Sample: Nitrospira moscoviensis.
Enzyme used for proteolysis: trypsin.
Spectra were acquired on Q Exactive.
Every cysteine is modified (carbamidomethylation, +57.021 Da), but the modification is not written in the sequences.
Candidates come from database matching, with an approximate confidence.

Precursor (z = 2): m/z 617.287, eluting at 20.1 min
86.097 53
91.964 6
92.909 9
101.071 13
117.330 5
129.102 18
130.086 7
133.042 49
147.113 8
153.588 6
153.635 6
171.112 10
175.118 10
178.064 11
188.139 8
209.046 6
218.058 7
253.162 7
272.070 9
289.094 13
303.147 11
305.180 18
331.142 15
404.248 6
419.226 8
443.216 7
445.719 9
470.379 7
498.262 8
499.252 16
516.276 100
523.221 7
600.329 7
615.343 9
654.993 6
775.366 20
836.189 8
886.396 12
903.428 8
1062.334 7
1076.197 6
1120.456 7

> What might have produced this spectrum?
1. LGCQCVPNGTK: 0.99

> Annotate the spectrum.
y5	516.276
imm(L/I)	86.097
imm(C(cam))	133.042
y7	775.366
y1-18	129.102
y3	305.180
y5-17	499.252
b3	331.142
imm(Q)	101.071
internal CQ	289.094
y8-17	886.396
a3	303.147
b2	171.112
y6	615.343
y1	147.113
y4	419.226
y5-18	498.262
y8	903.428
y1-17	130.086
y8-18^2	443.216
internal GC	218.058